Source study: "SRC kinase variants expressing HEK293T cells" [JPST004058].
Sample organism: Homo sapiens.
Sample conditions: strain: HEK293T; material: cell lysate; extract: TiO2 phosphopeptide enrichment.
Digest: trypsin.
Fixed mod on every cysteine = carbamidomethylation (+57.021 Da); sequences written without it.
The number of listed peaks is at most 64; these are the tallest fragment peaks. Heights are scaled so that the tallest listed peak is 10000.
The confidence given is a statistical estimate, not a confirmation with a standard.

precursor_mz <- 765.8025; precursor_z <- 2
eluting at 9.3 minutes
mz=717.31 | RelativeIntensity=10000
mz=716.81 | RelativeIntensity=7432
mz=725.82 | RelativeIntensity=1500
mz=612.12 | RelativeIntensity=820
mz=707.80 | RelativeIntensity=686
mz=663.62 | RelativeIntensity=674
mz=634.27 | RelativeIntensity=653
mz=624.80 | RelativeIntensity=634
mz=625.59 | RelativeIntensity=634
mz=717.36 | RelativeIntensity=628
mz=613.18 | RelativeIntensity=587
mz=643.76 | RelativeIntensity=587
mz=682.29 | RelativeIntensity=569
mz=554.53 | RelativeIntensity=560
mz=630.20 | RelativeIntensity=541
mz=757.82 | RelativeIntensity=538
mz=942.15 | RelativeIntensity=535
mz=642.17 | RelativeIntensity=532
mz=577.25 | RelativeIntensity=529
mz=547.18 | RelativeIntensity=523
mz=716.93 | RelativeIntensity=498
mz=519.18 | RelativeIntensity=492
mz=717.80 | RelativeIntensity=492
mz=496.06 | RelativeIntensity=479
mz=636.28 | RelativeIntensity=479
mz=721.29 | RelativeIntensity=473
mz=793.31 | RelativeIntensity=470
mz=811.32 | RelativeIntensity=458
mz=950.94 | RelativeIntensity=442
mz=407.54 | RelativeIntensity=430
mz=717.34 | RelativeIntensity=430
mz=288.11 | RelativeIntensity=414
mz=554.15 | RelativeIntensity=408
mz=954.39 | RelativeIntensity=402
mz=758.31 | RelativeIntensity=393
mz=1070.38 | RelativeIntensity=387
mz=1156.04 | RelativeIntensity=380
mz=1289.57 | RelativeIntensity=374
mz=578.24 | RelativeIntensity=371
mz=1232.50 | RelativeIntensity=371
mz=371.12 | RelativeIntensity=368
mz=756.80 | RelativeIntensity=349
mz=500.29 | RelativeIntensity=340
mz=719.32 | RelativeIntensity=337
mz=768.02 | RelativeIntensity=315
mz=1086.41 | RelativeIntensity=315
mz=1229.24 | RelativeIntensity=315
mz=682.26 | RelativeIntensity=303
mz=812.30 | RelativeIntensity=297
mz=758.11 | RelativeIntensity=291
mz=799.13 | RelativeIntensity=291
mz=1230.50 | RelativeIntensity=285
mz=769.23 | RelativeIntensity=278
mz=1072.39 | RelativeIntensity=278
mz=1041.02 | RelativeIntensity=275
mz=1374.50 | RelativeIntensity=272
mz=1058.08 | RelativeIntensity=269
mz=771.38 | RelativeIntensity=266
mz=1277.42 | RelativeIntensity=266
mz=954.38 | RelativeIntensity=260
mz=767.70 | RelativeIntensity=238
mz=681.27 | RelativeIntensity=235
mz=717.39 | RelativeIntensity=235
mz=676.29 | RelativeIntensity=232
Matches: {"RVES(ph)EESGDEEGK": 0.75, "RVESEES(ph)GDEEGK": 0.20}
From protein: Protein phosphatase 1 regulatory subunit 7 (PPP1R7, Q15435); Position in protein: 21-33
Marked peaks (best match): 577.25 (y5); 634.27 (y6); 643.76 (b12-H3PO4^2); 681.27 (b5); 716.81 (prec-H3PO4^2); 717.31 (prec-H3PO4^2 M+1); 721.29 (y7); 756.80 (prec-H2O^2); 1374.50 (y12)